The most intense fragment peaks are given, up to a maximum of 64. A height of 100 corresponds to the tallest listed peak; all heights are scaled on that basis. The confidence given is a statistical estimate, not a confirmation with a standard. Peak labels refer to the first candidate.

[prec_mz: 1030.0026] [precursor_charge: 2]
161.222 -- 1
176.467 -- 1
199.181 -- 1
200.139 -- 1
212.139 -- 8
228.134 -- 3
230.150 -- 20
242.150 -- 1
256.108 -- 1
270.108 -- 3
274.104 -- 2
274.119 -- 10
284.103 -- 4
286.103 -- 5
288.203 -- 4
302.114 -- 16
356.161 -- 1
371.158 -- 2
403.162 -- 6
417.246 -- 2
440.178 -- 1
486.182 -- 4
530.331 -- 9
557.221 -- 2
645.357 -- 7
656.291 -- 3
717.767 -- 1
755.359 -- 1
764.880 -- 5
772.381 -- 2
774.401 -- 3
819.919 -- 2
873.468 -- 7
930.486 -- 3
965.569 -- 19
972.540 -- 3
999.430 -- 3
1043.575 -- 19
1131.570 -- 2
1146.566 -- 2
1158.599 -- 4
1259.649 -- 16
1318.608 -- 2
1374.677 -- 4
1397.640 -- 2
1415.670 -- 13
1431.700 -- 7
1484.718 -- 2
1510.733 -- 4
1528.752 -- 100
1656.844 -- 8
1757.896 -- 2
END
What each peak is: 288.203: y2 | 417.246: y3 | 530.331: y4 | 645.357: y5 | 774.401: y6 | 873.468: y7 | 972.540: y8 | 1043.575: y9 | 1158.599: y10 | 1259.649: y11 | 1374.677: y12 | 1431.700: y13 | 1528.752: y14 | 764.880: y14^2+ | 1656.844: y15 | 1757.896: y16 | 302.114: b2 | 403.162: b3 | 1510.733: y14-H2O | 819.919: y15-H2O^2+ | 284.103: b2-H2O | 274.119: a2 | 212.139: internal TK-H2O | 230.150: internal TK | 270.108: internal PGD | 274.104: internal GDT | 371.158: internal PGDT | 486.182: internal PGDTD | 557.221: internal PGDTDA
First choice: DWTKPGDTDAVVEDIERL
Match probability: 0.99
Elemental formula: C89H139N23O33; Mass error: +0.0 ppm; Matched intensity: 80%; Backbone bonds with an ion: 15 of 17; Protein match: NADH dehydrogenase [ubiquinone] 1 alpha subcomplex subunit 10, mitochondrial (nuo-4, Q21233); Location: 278-295; Organism: Caenorhabditis elegans; Measured neutral mass: 2057.991 Da

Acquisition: The sample was sourced from Caenorhabditis elegans. The sample: strain: syp-4::ha(ie29); gfp::cosa-1(meIs8); genotype: HA-tagged SYP-4, GFP-tagged COSA-1; material: meiotic nuclei from germline; time: young adult (48 hours after L1); medium: peptone-enriched nematode growth medium with E. coli OP50; treatment: bait: anti-HA antibody (SYP-4::HA); extract: anti-HA immunoprecipitation, in-gel digestion. Protein digestion was performed with chymotrypsin.